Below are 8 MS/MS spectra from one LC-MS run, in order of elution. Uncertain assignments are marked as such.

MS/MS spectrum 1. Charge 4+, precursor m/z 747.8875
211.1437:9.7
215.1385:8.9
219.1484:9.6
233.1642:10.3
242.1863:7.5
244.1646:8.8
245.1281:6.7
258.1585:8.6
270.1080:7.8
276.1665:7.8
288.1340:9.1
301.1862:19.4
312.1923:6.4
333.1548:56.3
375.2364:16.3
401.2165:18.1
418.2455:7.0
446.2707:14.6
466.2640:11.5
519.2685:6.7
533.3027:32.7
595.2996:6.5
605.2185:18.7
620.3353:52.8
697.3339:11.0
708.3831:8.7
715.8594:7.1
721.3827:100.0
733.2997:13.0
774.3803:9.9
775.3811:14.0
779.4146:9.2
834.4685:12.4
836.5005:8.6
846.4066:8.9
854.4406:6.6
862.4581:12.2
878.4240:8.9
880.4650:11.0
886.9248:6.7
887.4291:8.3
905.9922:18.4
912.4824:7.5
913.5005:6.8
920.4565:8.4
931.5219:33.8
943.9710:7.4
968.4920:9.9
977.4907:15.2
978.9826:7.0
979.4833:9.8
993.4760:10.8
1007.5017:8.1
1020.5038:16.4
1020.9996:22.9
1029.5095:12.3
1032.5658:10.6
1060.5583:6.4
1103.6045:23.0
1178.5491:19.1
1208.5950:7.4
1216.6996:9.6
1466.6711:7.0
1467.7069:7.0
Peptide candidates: {"ANFIKPYNDDPFVGH[Carbamidomethyl]LATPITSSAVTR": "fair"}
Peak assignments: 211.1437 [internal-PI]; 215.1385 [internal-IT]; 242.1863 [internal-IK]; 245.1281 [internal-PF]; 258.1585 [y2-H2O]; 276.1665 [y2]; 312.1923 [internal-TPI]; 333.1548 [b3]; 375.2364 [y3]; 401.2165 [internal-PFVG]; 446.2707 [y4]; 466.2640 [y9++]; 533.3027 [y5]; 595.2996 [internal-PFVGH[Carbamidomethyl]]; 605.2185 [internal-PYNDD]; 620.3353 [y6]; 708.3831 [internal-PFVGH[Carbamidomethyl]L]; 721.3827 [y7]; 834.4685 [y8]; 886.9248 [b15++]; 887.4291 [b15++ 13C]; 905.9922 [y17++]; 913.5005 [y9-H2O]; 931.5219 [y9]; 978.9826 [b17++]; 979.4833 [b17++ 13C]; 1020.5038 [b18-H2O++]; 1020.9996 [b18-NH3++]; 1029.5095 [b18++]; 1032.5658 [y10]; 1103.6045 [y11]; 1178.5491 [b10]; 1216.6996 [y12]

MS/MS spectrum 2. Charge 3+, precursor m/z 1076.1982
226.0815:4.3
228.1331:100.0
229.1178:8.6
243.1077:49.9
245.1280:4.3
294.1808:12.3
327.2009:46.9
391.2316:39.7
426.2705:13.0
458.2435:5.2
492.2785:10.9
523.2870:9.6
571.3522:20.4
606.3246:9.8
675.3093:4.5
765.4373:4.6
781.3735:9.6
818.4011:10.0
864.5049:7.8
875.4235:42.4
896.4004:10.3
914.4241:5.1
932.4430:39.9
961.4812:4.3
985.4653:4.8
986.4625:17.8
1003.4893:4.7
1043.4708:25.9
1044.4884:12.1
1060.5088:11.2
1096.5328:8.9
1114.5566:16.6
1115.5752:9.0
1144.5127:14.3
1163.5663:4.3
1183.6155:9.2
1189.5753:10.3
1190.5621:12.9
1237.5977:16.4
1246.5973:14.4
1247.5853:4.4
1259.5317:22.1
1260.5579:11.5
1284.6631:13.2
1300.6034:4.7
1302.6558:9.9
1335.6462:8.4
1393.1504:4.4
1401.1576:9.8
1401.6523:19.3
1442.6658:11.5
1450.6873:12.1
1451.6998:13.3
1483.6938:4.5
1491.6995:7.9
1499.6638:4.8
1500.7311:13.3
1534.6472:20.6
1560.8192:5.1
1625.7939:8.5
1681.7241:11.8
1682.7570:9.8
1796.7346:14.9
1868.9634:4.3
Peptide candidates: {"VQVVMNTEGRPLDADIE[Carbamidomethyl]LWQGPDNTPFK": "tentative", "VQVVMNTEGRPLDADIELWQGPD[Carbamidomethyl]NTPFK": "speculative"}
Peak assignments, taking the likeliest candidate: 228.1331 [b2]; 229.1178 [internal-LD]; 245.1280 [internal-PF]; 294.1808 [y2]; 327.2009 [b3]; 391.2316 [y3]; 426.2705 [b4]; 458.2435 [internal-QVVM]; 492.2785 [y4]; 606.3246 [y5]; 818.4011 [y7]; 875.4235 [y8]; 985.4653 [y9-H2O]; 986.4625 [y9-NH3]; 1003.4893 [y9]; 1114.5566 [b10]; 1163.5663 [y20++]; 1189.5753 [y10]; 1302.6558 [y11]; 1335.6462 [y23++]; 1401.1576 [y24++]; 1401.6523 [y24++ 13C]; 1450.6873 [y25++]; 1491.6995 [y26-NH3++]; 1625.7939 [b15]

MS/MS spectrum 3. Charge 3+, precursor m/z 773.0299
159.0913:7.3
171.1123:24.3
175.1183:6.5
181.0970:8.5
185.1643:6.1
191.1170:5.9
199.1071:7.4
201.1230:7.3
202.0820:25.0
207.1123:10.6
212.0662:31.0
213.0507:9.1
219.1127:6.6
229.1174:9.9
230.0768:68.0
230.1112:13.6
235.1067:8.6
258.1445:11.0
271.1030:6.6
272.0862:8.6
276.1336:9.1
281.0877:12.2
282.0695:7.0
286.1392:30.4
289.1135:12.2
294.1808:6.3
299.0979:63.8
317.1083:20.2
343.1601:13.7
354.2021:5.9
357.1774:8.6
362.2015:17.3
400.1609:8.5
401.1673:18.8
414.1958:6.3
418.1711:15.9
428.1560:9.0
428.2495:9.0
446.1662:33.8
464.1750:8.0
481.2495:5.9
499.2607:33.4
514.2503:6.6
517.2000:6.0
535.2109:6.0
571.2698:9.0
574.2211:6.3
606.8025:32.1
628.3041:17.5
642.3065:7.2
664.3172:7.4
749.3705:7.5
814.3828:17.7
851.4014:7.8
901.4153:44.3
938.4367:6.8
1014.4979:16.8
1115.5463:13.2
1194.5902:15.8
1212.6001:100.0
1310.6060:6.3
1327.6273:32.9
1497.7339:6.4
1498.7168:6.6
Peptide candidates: {"[Carbamidomethyl]-DGSFAGLDGLDPTLSWEHSQK": "fair"}
Peak assignments: 159.0913 [imm. W]; 171.1123 [internal-GL]; 181.0970 [internal-PT-H2O]; 191.1170 [internal-FA-CO]; 199.1071 [internal-PT]; 201.1230 [internal-LS]; 202.0820 [a2]; 207.1123 [internal-SF-CO]; 212.0662 [b2-H2O]; 219.1127 [internal-FA]; 229.1174 [internal-LD]; 230.0768 [b2]; 235.1067 [internal-SF]; 258.1445 [y2-NH3]; 276.1336 [internal-FAG]; 286.1392 [internal-GLD]; 289.1135 [a3]; 299.0979 [b3-H2O]; 317.1083 [b3]; 343.1601 [internal-GLDG]; 357.1774 [internal-AGLD]; 362.2015 [y3]; 401.1673 [internal-DGLD]; 446.1662 [b4-H2O]; 464.1750 [b4]; 481.2495 [y4-H2O]; 499.2607 [y4]; 517.2000 [b5-H2O]; 535.2109 [b5]; 574.2211 [b6-H2O]; 606.8025 [y10++]; 628.3041 [y5]; 664.3172 [y11++]; 749.3705 [y13++]; 814.3828 [y6]; 901.4153 [y7]; 1014.4979 [y8]; 1115.5463 [y9]; 1194.5902 [y10-H2O]; 1212.6001 [y10]; 1310.6060 [y11-NH3]; 1327.6273 [y11]; 1497.7339 [y13]

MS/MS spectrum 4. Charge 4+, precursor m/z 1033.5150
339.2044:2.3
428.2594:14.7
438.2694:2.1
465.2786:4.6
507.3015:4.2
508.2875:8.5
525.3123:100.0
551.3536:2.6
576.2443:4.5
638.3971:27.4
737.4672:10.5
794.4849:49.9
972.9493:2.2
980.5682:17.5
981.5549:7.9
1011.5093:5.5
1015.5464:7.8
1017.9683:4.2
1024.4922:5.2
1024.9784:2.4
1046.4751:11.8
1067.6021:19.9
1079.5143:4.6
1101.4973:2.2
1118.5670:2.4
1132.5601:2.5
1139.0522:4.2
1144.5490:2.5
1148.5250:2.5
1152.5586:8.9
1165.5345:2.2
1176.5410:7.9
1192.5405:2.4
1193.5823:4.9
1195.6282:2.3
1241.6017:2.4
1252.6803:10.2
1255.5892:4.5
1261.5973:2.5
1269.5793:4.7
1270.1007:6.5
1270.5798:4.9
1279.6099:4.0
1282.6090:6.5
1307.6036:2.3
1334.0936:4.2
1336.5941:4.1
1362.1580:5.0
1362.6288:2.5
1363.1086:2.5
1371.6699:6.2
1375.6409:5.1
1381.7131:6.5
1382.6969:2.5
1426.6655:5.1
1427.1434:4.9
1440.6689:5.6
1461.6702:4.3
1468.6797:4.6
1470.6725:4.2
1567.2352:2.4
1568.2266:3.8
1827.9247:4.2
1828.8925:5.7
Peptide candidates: {"IVGPLATGETC[Carbamidomethyl]H[Carbamidomethyl]VVIDHEGNFPYWEGQSWGVIPPGVR": "speculative", "IVGPLATGETC[Carbamidomethyl]HVVIDH[Carbamidomethyl]EGNFPYWEGQSWGVIPPGVR": "speculative", "IVGPLATGE[Carbamidomethyl]TC[Carbamidomethyl]HVVIDHEGNFPYWEGQSWGVIPPGVR": "speculative"}
Peak assignments, taking the likeliest candidate: 339.2044 [internal-GPLA]; 428.2594 [y4]; 508.2875 [y5-NH3]; 525.3123 [y5]; 551.3536 [b6]; 576.2443 [internal-PYWE]; 638.3971 [y6]; 737.4672 [y7]; 794.4849 [y8]; 980.5682 [y9]; 1011.5093 [y26+++]; 1067.6021 [y10]; 1152.5586 [b21++]; 1252.6803 [y12]; 1255.5892 [y33+++]; 1282.6090 [b23++]; 1375.6409 [b24++]; 1381.7131 [y13]; 1468.6797 [b26++]; 1567.2352 [b28-H2O++]; 1827.9247 [y16]

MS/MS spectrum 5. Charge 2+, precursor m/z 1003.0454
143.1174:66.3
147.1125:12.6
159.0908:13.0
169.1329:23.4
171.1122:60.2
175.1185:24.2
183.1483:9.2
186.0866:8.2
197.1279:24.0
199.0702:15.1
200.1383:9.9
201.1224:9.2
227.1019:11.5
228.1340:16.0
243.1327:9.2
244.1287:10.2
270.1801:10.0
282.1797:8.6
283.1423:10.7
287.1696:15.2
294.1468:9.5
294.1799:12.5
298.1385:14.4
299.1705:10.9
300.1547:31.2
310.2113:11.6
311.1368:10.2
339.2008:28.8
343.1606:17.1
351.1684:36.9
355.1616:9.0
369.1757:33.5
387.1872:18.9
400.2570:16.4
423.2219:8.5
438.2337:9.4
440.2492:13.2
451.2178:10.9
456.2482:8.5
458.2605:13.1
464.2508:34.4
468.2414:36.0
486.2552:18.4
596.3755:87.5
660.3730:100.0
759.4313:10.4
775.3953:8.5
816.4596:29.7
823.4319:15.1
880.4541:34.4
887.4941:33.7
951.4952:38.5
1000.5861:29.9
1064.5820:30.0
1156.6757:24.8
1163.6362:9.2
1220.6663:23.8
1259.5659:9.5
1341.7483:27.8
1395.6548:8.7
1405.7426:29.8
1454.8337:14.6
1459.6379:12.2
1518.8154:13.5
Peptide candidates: {"GIESVLGQGVIAGYPVLGM[Oxidation]K at M+1": "firm"}
Peak assignments: 143.1174 [a2]; 147.1125 [y1]; 169.1329 [internal-PV-CO]; 171.1122 [b2]; 186.0866 [internal-GQ]; 197.1279 [internal-PV]; 243.1327 [internal-IE]; 270.1801 [internal-VLG]; 287.1696 [y3-CH4SO]; 294.1468 [y2]; 299.1705 [internal-LGQ]; 300.1547 [b3]; 310.2113 [internal-PVL]; 351.1684 [y3]; 369.1757 [b4-H2O]; 387.1872 [b4]; 400.2570 [y4-CH4SO]; 458.2605 [a5]; 464.2508 [y4]; 468.2414 [b5-H2O]; 486.2552 [b5]; 596.3755 [y6-CH4SO]; 660.3730 [y6]; 816.4596 [y8-CH4SO]; 823.4319 [y7]; 880.4541 [y8]; 887.4941 [y9-CH4SO]; 951.4952 [y9]; 1064.5820 [y10]; 1156.6757 [y12-CH4SO]; 1163.6362 [y11]; 1220.6663 [y12]; 1341.7483 [y14-CH4SO]; 1405.7426 [y14]; 1454.8337 [y15-CH4SO]; 1518.8154 [y15]

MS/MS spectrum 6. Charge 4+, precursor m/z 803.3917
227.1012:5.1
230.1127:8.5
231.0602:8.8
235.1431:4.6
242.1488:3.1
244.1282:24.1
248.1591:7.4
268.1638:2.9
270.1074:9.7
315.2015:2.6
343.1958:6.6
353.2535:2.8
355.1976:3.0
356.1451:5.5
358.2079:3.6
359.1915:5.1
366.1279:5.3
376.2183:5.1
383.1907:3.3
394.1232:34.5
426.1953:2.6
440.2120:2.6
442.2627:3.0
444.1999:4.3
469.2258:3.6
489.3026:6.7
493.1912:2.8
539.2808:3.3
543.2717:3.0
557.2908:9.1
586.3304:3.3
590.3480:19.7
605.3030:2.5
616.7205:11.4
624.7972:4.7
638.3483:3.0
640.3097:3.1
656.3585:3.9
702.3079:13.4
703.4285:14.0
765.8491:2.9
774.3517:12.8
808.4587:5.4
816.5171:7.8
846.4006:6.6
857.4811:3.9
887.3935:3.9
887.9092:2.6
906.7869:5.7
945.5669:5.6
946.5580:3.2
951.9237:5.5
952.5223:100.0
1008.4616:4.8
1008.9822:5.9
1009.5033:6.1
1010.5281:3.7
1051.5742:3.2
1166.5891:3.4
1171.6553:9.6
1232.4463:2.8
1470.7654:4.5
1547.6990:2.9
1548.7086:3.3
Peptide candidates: {"DDYVPGDLGFDPLGLKPSDPEELITLQTK and a calcium ion in place of two protons (+37.947 Da), position not fixed by the fragments": "tentative"}
Peak assignments: 231.0602 [b2]; 248.1591 [y2]; 268.1638 [internal-PLG]; 270.1074 [internal-PGD]; 343.1958 [internal-TLQ]; 356.1451 [internal-PEE]; 358.2079 [y3-H2O]; 359.1915 [y3-NH3]; 366.1279 [a3]; 376.2183 [y3]; 383.1907 [internal-PGDL]; 394.1232 [b3]; 440.2120 [internal-PGDLG]; 469.2258 [internal-PEEL]; 489.3026 [y4]; 493.1912 [b4]; 586.3304 [y10++]; 590.3480 [y5]; 703.4285 [y6]; 816.5171 [y7]; 906.7869 [y25+++]; 945.5669 [y8]; 1171.6553 [y10]; 1232.4463 [b11]; 1470.7654 [y13]

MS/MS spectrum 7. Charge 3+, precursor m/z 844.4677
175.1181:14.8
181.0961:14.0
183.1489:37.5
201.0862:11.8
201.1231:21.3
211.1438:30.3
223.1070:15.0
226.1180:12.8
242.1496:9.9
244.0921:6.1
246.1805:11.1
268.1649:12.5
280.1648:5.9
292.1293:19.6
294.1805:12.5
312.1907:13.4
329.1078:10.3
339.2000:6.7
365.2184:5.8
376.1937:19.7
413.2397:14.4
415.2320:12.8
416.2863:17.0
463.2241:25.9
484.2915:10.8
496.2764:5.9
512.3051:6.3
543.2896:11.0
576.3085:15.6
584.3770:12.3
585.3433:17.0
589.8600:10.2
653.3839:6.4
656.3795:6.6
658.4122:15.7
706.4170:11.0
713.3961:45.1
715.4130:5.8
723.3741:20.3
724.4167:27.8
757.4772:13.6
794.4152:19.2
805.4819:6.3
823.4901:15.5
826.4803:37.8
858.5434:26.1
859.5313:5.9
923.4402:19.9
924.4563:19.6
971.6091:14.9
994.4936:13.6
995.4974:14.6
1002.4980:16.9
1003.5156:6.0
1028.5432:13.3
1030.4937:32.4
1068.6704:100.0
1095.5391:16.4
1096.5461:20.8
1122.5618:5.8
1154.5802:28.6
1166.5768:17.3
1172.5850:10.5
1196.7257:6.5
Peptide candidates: {"[Carbamidomethyl]-LPFGLQLSDGSYQPLTVLEAVVK": "fair"}
Peak assignments: 246.1805 [y2]; 268.1649 [b2]; 294.1805 [internal-PLT-H2O]; 312.1907 [internal-PLT]; 339.2000 [internal-QPL]; 413.2397 [internal-VLEA]; 415.2320 [b3]; 416.2863 [y4]; 543.2896 [internal-PFGLQ]; 585.3433 [b5]; 589.8600 [y11-H2O++]; 653.3839 [internal-PLTVLE]; 656.3795 [internal-PFGLQL]; 658.4122 [y6]; 713.3961 [b6]; 757.4772 [y7]; 826.4803 [b7]; 971.6091 [y9]; 1028.5432 [b9]; 1068.6704 [y10]; 1154.5802 [b11-H2O]; 1172.5850 [b11]; 1196.7257 [y11]

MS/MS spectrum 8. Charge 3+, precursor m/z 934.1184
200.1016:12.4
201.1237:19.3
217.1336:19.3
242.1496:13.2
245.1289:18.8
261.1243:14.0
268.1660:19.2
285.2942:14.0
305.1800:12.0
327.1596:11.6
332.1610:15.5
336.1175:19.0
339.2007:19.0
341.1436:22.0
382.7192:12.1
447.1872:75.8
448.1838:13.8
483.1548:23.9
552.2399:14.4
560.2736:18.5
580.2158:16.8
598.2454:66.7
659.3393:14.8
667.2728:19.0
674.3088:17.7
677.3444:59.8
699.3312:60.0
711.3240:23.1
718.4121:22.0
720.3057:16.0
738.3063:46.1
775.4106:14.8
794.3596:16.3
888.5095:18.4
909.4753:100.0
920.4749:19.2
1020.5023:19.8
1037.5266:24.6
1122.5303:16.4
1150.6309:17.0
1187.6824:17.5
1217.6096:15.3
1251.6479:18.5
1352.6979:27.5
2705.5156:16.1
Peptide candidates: {"DGYM[Oxidation]LAAPGGEGAEITTIQPLPFSDLV with a sodium ion in place of a proton (+21.982 Da) (unlocalised)": "tentative"}
Peak assignments: 332.1610 [internal-M[Oxidation]LA]; 336.1175 [b3]; 339.2007 [internal-IQP]; 341.1436 [internal-PGGE]; 483.1548 [b4]; 667.2728 [b6]; 674.3088 [b7-CH4SO]; 699.3312 [y6]; 720.3057 [b7-H2O]; 738.3063 [b7]; 909.4753 [y8]; 1020.5023 [y9-NH3]; 1037.5266 [y9]; 1150.6309 [y10]; 1251.6479 [y11]; 1352.6979 [y12]

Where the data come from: The sample was sourced from Phaeodactylum tricornutum. Cleavage enzyme: trypsin. Spectrometer: Q Exactive Plus.